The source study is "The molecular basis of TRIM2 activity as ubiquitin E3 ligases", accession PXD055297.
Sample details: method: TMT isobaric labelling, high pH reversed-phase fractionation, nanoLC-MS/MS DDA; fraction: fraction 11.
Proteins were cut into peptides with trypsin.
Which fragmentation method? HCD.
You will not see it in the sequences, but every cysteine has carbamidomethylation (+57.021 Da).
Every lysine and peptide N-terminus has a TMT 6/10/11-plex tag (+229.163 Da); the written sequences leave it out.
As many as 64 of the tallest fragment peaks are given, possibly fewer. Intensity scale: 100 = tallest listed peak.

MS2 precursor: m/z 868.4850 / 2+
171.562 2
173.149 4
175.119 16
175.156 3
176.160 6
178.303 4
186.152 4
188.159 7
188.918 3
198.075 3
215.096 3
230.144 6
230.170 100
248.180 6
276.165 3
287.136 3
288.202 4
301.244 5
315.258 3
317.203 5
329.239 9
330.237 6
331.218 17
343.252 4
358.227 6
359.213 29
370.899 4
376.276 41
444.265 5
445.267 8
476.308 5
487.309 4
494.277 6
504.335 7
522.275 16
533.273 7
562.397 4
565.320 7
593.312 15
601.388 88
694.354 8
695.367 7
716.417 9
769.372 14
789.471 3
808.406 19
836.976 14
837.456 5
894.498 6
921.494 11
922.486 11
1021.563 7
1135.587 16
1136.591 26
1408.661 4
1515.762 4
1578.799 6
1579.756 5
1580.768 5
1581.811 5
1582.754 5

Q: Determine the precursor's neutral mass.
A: It is 1734.955 Da, since (m/z − 1.00728) × 2 gives that value.

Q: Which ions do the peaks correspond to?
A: 376.276 [y1] | 504.335 [y2] | 601.388 [y3] | 716.417 [y4] | 359.213 [b1] | 522.275 [b2] | 593.312 [b3] | 694.354 [b4] | 808.406 [b5] | 921.494 [b6] | 1135.587 [b8] | 487.309 [y2-NH3] | 331.218 [a1] | 494.277 [a2] | 565.320 [a3] | 287.136 [internal ATN] | 230.170 [cleaved tag]

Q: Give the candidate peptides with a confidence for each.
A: EYATNLVDPQK (99%)